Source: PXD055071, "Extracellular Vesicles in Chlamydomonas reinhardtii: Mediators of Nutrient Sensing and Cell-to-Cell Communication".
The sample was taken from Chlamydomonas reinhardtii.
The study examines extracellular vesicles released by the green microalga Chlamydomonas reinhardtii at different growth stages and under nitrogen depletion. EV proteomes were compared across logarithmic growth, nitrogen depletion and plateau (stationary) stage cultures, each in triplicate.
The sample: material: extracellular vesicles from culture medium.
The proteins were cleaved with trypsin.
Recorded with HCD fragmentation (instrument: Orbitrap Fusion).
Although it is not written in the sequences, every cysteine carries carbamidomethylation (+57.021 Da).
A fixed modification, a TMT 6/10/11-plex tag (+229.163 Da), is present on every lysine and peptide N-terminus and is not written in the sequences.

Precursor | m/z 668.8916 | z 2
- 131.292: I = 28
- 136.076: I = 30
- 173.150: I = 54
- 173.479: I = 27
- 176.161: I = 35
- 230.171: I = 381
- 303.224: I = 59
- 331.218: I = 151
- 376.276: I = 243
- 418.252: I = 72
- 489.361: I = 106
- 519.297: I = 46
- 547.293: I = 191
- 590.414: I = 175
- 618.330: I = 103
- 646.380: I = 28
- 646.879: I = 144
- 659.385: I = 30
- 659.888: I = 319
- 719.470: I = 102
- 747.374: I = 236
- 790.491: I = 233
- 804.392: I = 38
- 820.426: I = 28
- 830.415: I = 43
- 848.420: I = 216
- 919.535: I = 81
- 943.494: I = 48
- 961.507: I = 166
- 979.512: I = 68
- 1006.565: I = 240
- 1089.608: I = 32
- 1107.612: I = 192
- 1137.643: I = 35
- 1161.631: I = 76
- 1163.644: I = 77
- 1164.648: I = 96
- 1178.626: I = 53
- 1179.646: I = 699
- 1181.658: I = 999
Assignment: TSEAETLK
Posterior probability: 99%
Modifications: only the fixed ones
Chemical formula: C52[13C]8H103N11[15N]2O20
Calculated mass: 1335.7651 Da
Precursor error: +2.6 ppm
Share of listed intensity explained: 52%
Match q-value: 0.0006
Observed mass: 1335.769 Da
Stretches of unproven order: none
Explained peaks:
376.276  y1
489.361  y2
590.414  y3
790.491  y5
919.535  y6
1006.565  y7
331.218  b1
418.252  b2
547.293  b3
618.330  b4
747.374  b5
848.420  b6
961.507  b7
830.415  b6-H2O
943.494  b7-H2O
303.224  a1
519.297  a3
820.426  a6
659.888  precursor-H2O(2+)
230.171  tag ion